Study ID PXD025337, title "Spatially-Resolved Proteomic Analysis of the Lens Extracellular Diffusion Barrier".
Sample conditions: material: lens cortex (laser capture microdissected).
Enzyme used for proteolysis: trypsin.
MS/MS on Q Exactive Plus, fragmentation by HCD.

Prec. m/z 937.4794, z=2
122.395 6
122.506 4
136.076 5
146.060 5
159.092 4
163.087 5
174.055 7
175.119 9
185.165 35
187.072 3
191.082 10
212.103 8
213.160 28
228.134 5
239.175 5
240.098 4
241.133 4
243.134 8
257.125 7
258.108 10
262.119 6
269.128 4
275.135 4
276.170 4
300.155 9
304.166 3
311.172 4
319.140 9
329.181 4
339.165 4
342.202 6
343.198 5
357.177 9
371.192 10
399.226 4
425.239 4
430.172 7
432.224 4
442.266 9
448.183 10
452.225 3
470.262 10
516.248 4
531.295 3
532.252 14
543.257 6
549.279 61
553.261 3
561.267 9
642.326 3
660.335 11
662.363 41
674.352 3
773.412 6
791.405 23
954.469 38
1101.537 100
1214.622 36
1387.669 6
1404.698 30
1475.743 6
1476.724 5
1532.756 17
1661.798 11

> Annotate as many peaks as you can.
175.119 y1 +R | 452.225 y3 +NY | 549.279 y4 +P | 662.363 y5 +L | 791.405 y6 +E | 954.469 y7 +Y | 1101.537 y8 +F | 1214.622 y9 +I | 1404.698 y10 +W[Trp->Kynurenin] | 1475.743 y11 +A | 1532.756 y12 +G | 1661.798 y13 +E | 213.160 b2 +VL | 342.202 b3 +E | 399.226 b4 +G | 470.262 b5 +A | 660.335 b6 +W[Trp->Kynurenin] | 532.252 y4-NH3 | 1387.669 y10-NH3 | 642.326 b6-H2O | 185.165 a2 | 442.266 a5 | 187.072 int EG | 212.103 int PN | 240.098 int EGA-H2O | 243.134 int LE | 258.108 int EGA | 262.119 int AW[Trp->Kynurenin] | 276.170 int W[Trp->Kynurenin]I-CO | 300.155 int LEG | 304.166 int W[Trp->Kynurenin]I | 319.140 int GAW[Trp->Kynurenin] | 371.192 int LEGA | 432.224 int GAW[Trp->Kynurenin]I | 448.183 int EGAW[Trp->Kynurenin] | 136.076 immonium Y | 159.092 immonium W

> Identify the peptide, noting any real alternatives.
VLEGAW[Trp->Kynurenin]IFYELPNYR, high, 90%

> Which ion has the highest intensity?
The ion at m/z 1101.537 is y8, corresponding to the last 8 residues (FYELPNYR), charge 1+.

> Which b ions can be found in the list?
b2, b3, b4, b5 and b6.